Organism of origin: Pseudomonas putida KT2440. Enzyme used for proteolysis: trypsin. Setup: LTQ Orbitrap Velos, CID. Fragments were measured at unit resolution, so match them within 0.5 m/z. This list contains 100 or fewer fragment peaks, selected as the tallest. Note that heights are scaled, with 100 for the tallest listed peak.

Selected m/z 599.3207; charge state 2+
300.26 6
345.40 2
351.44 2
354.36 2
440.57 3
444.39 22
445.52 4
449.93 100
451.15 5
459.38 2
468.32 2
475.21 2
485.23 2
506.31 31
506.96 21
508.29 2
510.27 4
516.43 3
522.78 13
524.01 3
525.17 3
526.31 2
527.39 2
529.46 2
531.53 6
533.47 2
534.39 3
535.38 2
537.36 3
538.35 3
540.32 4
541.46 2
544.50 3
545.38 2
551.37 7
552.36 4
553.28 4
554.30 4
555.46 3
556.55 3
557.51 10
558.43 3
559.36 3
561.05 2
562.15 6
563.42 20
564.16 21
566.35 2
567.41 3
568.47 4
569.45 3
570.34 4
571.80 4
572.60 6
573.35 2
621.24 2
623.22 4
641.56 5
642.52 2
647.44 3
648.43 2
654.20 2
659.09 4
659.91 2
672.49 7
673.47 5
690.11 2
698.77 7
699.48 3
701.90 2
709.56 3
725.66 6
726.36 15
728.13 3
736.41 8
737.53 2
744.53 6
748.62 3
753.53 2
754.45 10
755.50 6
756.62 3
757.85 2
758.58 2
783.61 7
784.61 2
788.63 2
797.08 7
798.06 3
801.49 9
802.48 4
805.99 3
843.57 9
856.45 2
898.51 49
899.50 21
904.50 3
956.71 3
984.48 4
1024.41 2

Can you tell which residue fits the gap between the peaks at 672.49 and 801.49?
The spacing of 129.00 matches glutamate (E), whose residue mass is 129.04.

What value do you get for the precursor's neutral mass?
1196.627 Da; that is (m/z − 1.00728) times 2.

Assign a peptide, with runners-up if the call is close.
ADLPEDLPSLK (confidence 0.99)

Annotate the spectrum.
444.39: y4
557.51: y5
672.49: y6
801.49: y7
898.51: y8
449.93: y8²⁺
506.31: y9²⁺
564.16: y10²⁺
300.26: b3
754.45: b7
508.29: b5-H2O
736.41: b7-H2O
726.36: a7
445.52: y4 iso1
558.43: y5 iso1
737.53: b7-H2O iso1
755.50: b7 iso1
802.48: y7 iso1
899.50: y8 iso1

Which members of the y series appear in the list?
y4, y5, y6, y7, y8, y9 and y10.

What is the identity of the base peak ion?
Identity of m/z 449.93: y8²⁺ - the last 8 residues (PEDLPSLK), charge 2+.

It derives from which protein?
Exopolysaccharide transport protein (PP_3127, Q88I74), residues 265 to 275.